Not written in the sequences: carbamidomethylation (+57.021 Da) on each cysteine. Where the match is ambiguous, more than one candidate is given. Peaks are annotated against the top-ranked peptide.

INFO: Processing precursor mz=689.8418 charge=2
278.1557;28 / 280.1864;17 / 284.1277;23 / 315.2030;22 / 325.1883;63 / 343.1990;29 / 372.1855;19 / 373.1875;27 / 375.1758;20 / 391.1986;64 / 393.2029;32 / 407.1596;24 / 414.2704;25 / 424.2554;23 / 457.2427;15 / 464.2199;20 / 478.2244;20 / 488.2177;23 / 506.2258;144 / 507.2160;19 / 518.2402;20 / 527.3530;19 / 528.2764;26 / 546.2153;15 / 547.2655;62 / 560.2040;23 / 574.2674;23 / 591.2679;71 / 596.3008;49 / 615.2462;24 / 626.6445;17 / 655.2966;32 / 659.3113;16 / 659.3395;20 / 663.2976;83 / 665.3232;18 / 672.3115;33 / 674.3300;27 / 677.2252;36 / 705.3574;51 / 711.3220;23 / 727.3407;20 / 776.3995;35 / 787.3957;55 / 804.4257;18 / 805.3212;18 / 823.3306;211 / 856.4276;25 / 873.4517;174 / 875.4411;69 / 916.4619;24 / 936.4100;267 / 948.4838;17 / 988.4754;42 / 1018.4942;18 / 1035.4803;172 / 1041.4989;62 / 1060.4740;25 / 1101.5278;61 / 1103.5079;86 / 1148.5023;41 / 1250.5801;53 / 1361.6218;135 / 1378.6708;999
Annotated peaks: 278.1557 y2, 464.2199 y4, 705.3574 y6, 776.3995 y7, 873.4517 y8, 988.4754 y9, 1103.5079 y10, 1250.5801 y11, 391.1986 b3, 506.2258 b4, 787.3957 b7, 1101.5278 b10, 375.1758 y3-H2O, 574.2674 y5-H2O, 856.4276 y8-NH3, 373.1875 b3-H2O, 488.2177 b4-H2O, 1378.6708 p
Call: KFDDPAIQADMK (confidence 0.99)
Theoretical neutral mass: 1377.6599 Da
Precursor error: +6.7 ppm
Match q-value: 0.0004
Observed mass: 1377.669 Da
Order not shown by the fragments: A9-D10, M11-K12

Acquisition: Protein cleavage by trypsin. The mass spectrometer was timsTOF Pro.